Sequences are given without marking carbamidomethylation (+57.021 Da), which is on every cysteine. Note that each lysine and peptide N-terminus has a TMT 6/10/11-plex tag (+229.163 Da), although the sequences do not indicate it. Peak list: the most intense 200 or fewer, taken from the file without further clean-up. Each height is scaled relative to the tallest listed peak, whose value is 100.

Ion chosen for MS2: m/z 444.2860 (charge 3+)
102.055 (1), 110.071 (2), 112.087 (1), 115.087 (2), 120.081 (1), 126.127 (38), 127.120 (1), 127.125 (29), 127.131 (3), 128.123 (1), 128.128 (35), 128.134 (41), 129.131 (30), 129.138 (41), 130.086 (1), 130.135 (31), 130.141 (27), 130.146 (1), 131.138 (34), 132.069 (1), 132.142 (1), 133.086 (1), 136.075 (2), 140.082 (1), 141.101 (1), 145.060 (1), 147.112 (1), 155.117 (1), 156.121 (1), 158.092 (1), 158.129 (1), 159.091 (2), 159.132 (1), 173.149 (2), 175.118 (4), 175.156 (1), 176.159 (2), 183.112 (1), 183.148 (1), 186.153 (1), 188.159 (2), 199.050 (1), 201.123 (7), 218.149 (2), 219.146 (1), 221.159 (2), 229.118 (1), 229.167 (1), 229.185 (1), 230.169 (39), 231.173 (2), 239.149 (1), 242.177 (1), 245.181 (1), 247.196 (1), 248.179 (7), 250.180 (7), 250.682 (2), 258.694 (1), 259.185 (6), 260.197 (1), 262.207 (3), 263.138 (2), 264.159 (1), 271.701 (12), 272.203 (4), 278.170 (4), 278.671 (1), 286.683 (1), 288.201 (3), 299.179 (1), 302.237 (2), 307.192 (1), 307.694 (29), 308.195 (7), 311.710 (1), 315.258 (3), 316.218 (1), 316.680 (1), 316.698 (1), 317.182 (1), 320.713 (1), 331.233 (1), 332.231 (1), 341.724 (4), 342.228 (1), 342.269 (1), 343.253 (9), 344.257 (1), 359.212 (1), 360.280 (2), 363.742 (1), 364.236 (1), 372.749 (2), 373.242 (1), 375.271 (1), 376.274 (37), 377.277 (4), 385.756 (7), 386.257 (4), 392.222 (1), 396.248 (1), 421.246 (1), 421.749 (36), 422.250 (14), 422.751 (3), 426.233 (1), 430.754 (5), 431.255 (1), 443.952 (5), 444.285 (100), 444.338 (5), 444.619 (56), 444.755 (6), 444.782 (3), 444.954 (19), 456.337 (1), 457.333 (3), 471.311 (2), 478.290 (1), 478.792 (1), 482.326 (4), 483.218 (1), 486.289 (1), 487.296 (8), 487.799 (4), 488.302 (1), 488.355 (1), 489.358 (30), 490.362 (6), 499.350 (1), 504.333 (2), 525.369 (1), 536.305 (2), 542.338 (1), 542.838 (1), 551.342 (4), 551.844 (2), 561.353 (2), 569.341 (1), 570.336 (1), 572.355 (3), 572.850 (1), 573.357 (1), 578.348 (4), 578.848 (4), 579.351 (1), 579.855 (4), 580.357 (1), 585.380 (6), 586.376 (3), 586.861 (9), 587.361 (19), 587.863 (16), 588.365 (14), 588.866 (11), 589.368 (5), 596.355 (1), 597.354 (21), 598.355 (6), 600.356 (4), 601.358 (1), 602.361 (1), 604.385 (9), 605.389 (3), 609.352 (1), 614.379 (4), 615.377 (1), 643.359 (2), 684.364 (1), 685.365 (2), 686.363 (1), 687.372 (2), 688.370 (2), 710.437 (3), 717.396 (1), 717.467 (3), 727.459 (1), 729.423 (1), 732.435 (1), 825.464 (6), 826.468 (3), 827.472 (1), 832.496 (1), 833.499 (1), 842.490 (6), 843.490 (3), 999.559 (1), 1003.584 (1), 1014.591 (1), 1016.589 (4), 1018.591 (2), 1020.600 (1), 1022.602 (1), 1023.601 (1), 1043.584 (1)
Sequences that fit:
- IRDIDLK, probability 0.99
PTMs: only the fixed ones | Explained intensity: 76% | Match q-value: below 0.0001
Ion assignments:
  444.285 prec+++
  444.619 prec+++ M+1
  129.138 reporter ion
  128.134 reporter ion
  230.169 whole tag
  126.127 reporter ion
  376.274 y1+
  421.749 b5++
  128.128 reporter ion
  131.138 reporter ion
  130.135 reporter ion
  129.131 reporter ion
  489.358 y2+
  127.125 reporter ion
  307.694 b3++
  130.141 reporter ion
  597.354 b3-NH3+
  444.954 prec+++ M+2
  587.361 y3-NH3+
  422.250 b5++ M+1
  588.365 y3-NH3+ M+1
  343.253 b1+
  604.385 y3+
  308.195 b3++ M+1
  201.123 internal-DI-CO
  250.180 b2++
  490.362 y2+ M+1
  598.355 b3-NH3+ M+1
  825.464 b5-NH3+
  842.490 b5+
  589.368 y3-NH3+ M+2
  482.326 b2-NH3+
  377.277 y1+ M+1
  614.379 b3+
  278.170 y5+++
  717.467 y4+
  826.468 b5-NH3+ M+1
  710.437 b4-NH3+
  127.131 reporter ion
  422.751 b5++ M+2
  315.258 a1+
  605.389 y3+ M+1
  843.490 b5+ M+1
  586.376 y3-H2O+
  250.682 b2++ M+1
  231.173 whole tag M+1
  832.496 y5+
  364.236 b4++
  127.120 reporter ion
  229.118 internal-DI
  727.459 b4+
  344.257 b1+ M+1
  478.290 b6++
  112.087 imm R-NH3
  128.123 reporter ion
  827.472 b5-NH3+ M+2
  499.350 b2+
  130.146 reporter ion
  486.289 y6-NH3++
  615.377 b3+ M+1
  245.181 y2++
  833.499 y5+ M+1
  299.179 b3-NH3++
  132.142 reporter ion M+1

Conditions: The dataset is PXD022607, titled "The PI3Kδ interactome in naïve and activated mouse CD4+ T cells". The sample was obtained from Mus musculus. Sample conditions: material: CD4+ T cell blasts; extract: streptavidin affinity purification; mixed: p110δ-AviTag vs control pull-down, unstimulated vs TCR-stimulated. The protease used was trypsin. How were the spectra acquired? On Q Exactive Plus, using HCD.